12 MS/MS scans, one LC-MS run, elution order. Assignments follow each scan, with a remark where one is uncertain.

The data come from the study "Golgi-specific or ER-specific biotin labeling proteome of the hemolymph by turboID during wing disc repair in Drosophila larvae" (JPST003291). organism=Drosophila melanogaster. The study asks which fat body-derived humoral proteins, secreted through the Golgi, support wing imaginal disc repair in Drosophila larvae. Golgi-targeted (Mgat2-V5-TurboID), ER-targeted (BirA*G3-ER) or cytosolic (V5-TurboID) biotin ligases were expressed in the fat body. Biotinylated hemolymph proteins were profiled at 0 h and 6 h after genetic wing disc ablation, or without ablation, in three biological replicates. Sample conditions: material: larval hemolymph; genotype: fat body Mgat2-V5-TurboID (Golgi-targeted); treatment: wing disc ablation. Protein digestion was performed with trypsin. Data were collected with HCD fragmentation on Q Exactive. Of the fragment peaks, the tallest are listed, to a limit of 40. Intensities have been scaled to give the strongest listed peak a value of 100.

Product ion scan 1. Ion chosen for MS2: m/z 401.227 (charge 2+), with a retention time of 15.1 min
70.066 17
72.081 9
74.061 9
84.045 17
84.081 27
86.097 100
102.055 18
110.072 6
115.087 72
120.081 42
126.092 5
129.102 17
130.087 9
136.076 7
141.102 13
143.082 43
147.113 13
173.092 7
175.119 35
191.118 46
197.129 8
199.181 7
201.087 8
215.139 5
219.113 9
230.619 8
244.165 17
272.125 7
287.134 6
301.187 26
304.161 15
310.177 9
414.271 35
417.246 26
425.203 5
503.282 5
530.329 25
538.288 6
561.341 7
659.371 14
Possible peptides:
1) AAELLER (80%)
Fragment annotation:
70.066 17 none
72.081 9 none
74.061 9 none
84.045 17 imm. E-H2O
84.081 27 none
86.097 100 imm. L/I
102.055 18 imm. E
110.072 6 none
115.087 72 a2
120.081 42 none
126.092 5 none
129.102 17 none
130.087 9 none
136.076 7 none
141.102 13 none
143.082 43 b2
147.113 13 none
173.092 7 int(AE-CO)
175.119 35 y1
191.118 46 none
197.129 8 none
199.181 7 none
201.087 8 int(AE)
215.139 5 none
219.113 9 none
230.619 8 none
244.165 17 none
272.125 7 b3
287.134 6 y2-NH3
301.187 26 none
304.161 15 y2
310.177 9 none
414.271 35 none
417.246 26 y3
425.203 5 none
503.282 5 none
530.329 25 y4
538.288 6 none
561.341 7 none
659.371 14 y5

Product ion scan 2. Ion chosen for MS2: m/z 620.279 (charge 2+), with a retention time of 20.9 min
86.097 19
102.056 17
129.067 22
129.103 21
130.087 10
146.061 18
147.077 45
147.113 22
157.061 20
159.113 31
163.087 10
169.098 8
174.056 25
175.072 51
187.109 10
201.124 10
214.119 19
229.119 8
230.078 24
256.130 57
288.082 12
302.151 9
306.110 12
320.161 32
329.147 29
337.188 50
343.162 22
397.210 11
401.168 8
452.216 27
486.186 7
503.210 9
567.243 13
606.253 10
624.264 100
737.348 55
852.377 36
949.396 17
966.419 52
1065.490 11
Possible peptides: no confident match

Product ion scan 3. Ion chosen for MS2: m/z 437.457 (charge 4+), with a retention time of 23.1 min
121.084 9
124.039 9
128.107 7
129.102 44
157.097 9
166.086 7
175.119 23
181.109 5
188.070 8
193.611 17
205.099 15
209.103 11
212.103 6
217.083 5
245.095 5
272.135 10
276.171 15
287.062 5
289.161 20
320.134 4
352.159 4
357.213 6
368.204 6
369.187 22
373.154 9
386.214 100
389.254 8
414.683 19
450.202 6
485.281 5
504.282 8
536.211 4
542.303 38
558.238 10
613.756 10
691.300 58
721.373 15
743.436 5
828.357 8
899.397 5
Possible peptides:
1) FKLDQSEAHC[+45.9877]GVPNR (90%)
Species: Drosophila melanogaster
Fragment annotation:
121.084 9 none
124.039 9 none
128.107 7 none
129.102 44 int(GV-CO)
157.097 9 int(GV)
166.086 7 none
175.119 23 y1
181.109 5 int(AH-CO)
188.070 8 none
193.611 17 y3++
205.099 15 none
209.103 11 int(AH)
212.103 6 int(PN)
217.083 5 int(SE)
245.095 5 none
272.135 10 y2-NH3
276.171 15 b2
287.062 5 int(HC[+45.9877])
289.161 20 y2
320.134 4 none
352.159 4 none
357.213 6 int(KLD)
368.204 6 y3-H2O
369.187 22 y3-NH3
373.154 9 none
386.214 100 y3
389.254 8 b3
414.683 19 y7++
450.202 6 y8++
485.281 5 y4
504.282 8 b4
536.211 4 none
542.303 38 y5
558.238 10 y10++
613.756 10 y11-NH3++
691.300 58 y6
721.373 15 none
743.436 5 none
828.357 8 y7
899.397 5 y8

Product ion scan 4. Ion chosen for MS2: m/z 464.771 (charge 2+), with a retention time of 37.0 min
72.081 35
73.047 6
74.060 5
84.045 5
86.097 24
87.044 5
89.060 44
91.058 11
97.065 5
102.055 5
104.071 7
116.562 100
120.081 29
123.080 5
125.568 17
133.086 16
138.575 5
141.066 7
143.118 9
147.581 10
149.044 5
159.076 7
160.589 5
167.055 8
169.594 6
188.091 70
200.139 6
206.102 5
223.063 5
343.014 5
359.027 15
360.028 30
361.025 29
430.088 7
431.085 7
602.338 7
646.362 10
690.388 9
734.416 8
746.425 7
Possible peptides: unknown

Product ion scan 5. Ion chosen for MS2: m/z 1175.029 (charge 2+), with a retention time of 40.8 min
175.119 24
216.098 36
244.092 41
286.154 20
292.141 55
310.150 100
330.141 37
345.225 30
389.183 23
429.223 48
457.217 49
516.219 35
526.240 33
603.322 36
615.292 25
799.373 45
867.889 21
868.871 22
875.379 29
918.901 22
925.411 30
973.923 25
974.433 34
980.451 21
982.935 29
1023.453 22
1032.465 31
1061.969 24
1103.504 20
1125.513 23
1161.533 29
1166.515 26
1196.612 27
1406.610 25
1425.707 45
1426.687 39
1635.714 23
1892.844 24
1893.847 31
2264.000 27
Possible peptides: no confident match

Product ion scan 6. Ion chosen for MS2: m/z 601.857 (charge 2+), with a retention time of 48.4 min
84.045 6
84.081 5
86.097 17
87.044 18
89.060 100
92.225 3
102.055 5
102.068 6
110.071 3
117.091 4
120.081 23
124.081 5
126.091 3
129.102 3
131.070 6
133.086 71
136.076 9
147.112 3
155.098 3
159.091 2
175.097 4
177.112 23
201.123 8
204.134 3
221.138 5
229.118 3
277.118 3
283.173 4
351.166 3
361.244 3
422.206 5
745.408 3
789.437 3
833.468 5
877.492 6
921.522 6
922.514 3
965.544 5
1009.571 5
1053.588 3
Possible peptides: no confident match

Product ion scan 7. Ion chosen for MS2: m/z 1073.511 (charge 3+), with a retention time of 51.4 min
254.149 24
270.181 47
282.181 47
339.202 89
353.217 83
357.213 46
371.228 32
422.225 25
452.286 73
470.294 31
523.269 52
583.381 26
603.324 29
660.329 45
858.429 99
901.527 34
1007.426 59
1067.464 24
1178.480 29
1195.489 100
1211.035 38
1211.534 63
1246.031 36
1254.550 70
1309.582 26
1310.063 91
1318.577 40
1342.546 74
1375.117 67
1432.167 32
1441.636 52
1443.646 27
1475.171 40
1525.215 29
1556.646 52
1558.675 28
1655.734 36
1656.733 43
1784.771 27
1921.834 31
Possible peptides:
1) AVVSLLQSGIEAEHEVDVFGMC[+45.9877]PTHTSTSK (90%)
Fragment annotation:
254.149 24 none
270.181 47 b3
282.181 47 none
339.202 89 b4-H2O
353.217 83 none
357.213 46 b4
371.228 32 none
422.225 25 y4
452.286 73 b5-H2O
470.294 31 b5
523.269 52 y5
583.381 26 b6
603.324 29 none
660.329 45 y6
858.429 99 y8
901.527 34 none
1007.426 59 y9
1067.464 24 none
1178.480 29 y11-NH3
1195.489 100 y11
1211.035 38 y22++
1211.534 63 y22++ 13C
1246.031 36 y23-NH3++
1254.550 70 y23++
1309.582 26 y24-H2O++
1310.063 91 y24-NH3++
1318.577 40 y24++
1342.546 74 y12
1375.117 67 y25++
1432.167 32 none
1441.636 52 y13
1443.646 27 none
1475.171 40 y27++
1525.215 29 none
1556.646 52 y14
1558.675 28 none
1655.734 36 y15
1656.733 43 y15 13C
1784.771 27 y16
1921.834 31 y17

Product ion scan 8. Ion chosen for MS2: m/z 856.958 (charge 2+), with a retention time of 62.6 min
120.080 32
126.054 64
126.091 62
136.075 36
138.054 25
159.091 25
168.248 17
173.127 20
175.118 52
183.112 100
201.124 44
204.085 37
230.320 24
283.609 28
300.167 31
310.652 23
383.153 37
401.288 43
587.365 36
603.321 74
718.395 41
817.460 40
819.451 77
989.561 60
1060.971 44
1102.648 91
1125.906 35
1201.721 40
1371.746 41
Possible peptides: none found

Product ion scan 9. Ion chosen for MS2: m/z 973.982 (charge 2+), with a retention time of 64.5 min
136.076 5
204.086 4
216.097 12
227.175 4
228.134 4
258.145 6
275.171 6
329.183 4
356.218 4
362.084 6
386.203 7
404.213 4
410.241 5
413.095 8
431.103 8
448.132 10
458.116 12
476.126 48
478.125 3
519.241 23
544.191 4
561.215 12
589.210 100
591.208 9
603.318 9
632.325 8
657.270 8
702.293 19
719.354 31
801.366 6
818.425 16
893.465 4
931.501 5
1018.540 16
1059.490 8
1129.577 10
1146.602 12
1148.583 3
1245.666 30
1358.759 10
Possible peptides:
1) [-17.0265]-QC[+45.9877]TNLIVQSIVSIDEQK (90%)
Species: Drosophila melanogaster
Fragment annotation:
136.076 5 none
204.086 4 none
216.097 12 int(TN)
227.175 4 int(LI)
228.134 4 int(NL)
258.145 6 y2-NH3
275.171 6 y2
329.183 4 int(TNL)
356.218 4 none
362.084 6 b3
386.203 7 y3-H2O
404.213 4 y3
410.241 5 none
413.095 8 none
431.103 8 none
448.132 10 a4
458.116 12 b4-H2O
476.126 48 b4
478.125 3 none
519.241 23 y4
544.191 4 none
561.215 12 a5
589.210 100 b5
591.208 9 none
603.318 9 none
632.325 8 y5
657.270 8 none
702.293 19 b6
719.354 31 y6
801.366 6 b7
818.425 16 y7
893.465 4 none
931.501 5 y8
1018.540 16 y9
1059.490 8 none
1129.577 10 y10-NH3
1146.602 12 y10
1148.583 3 none
1245.666 30 y11
1358.759 10 y12

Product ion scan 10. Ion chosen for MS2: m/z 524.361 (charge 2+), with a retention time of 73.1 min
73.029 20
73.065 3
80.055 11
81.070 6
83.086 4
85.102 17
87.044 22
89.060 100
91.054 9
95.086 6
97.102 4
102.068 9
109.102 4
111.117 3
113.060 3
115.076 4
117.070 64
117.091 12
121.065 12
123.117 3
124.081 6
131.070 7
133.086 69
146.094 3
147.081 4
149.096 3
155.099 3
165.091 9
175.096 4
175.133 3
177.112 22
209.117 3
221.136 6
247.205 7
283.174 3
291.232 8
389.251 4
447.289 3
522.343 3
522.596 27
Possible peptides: no reliable match

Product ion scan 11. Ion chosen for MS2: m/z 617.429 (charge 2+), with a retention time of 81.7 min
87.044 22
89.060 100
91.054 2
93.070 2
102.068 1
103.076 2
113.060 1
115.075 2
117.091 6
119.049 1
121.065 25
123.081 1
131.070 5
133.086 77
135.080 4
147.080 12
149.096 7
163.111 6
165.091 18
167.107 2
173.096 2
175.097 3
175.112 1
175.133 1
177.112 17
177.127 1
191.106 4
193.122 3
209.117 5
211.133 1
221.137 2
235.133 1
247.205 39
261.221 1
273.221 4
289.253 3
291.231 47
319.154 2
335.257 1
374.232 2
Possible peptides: no confident match

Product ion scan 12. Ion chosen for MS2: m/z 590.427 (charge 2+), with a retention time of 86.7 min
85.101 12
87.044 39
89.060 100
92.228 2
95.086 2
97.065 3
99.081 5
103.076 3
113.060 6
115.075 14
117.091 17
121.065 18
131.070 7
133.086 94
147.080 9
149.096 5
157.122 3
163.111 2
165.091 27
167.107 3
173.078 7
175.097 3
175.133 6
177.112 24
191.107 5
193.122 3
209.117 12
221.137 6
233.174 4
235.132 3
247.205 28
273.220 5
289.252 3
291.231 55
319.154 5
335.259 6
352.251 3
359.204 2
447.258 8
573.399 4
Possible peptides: unidentified